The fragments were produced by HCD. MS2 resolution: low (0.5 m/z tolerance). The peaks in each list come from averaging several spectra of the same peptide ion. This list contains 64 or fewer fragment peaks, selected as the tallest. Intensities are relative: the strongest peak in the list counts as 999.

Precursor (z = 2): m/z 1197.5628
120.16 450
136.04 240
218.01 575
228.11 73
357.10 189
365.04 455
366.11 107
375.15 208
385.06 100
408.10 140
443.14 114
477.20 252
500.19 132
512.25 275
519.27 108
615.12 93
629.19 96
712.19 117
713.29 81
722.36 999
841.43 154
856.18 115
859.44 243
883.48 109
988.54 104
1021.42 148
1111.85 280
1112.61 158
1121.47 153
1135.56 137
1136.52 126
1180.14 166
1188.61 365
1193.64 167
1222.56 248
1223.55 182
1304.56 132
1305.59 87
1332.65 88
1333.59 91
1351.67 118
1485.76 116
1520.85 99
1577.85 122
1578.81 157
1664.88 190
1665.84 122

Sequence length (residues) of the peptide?
Residues: 21.

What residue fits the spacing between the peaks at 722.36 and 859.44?
The difference is 137.08, which corresponds to histidine (H), residue mass 137.06.

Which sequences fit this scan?
GC[Carbamidomethyl]FYTTSGGLQSFEHPLHEVK, high, 99%

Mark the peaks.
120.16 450 imm. F
136.04 240 imm. Y
218.01 575 b2
228.11 73 y2-H2O
357.10 189 y3-H2O
365.04 455 b3
366.11 107 b3 isotope
375.15 208 y3
385.06 100 ?
408.10 140 ?
443.14 114 ?
477.20 252 ?
500.19 132 a4
512.25 275 y4
519.27 108 ?
615.12 93 ?
629.19 96 b5
712.19 117 b6-H2O
713.29 81 ?
722.36 999 y6
841.43 154 y7-H2O
856.18 115 b8-H2O
859.44 243 y7
883.48 109 y16++
988.54 104 y8
1021.42 148 ?
1111.85 280 ?
1112.61 158 ?
1121.47 153 ?
1135.56 137 y9
1136.52 126 ?
1180.14 166 ?
1188.61 365 precursor-H2O++
1193.64 167 ?
1222.56 248 y10
1223.55 182 y10 isotope
1304.56 132 ?
1305.59 87 ?
1332.65 88 y11-H2O
1333.59 91 y11-NH3
1351.67 118 ?
1485.76 116 ?
1520.85 99 y13
1577.85 122 y14
1578.81 157 ?
1664.88 190 y15
1665.84 122 y15 isotope

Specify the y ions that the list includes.
y3, y4, y6, y7, y8, y9, y10, y13, y14, y15 and y16.